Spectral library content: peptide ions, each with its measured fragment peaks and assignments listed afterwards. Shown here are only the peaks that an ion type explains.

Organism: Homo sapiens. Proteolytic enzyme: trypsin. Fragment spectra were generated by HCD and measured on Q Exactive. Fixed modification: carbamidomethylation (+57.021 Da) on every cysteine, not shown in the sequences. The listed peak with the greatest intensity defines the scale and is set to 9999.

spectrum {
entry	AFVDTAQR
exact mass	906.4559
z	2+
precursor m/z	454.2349
mz           Intensity    annotation
======================================
175.119      3491         y1
191.118      9999         a2
219.112      4191         b2
475.262      6591         y4
572.276      953          y5-H2O
590.288      7319         y5
689.359      7055         y6
}
Est. probability: 0.99

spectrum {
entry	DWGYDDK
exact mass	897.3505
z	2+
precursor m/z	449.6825
mz           Intensity    annotation
======================================
147.113      5268         y1
159.092      4074         imm W
193.097      3696         int. GY-CO
221.093      1049         int. GY
262.140      8315         y2
274.118      9999         a2
284.102      765          b2-H2O
377.164      2517         y3
597.249      7729         y5
}
Est. probability: 0.95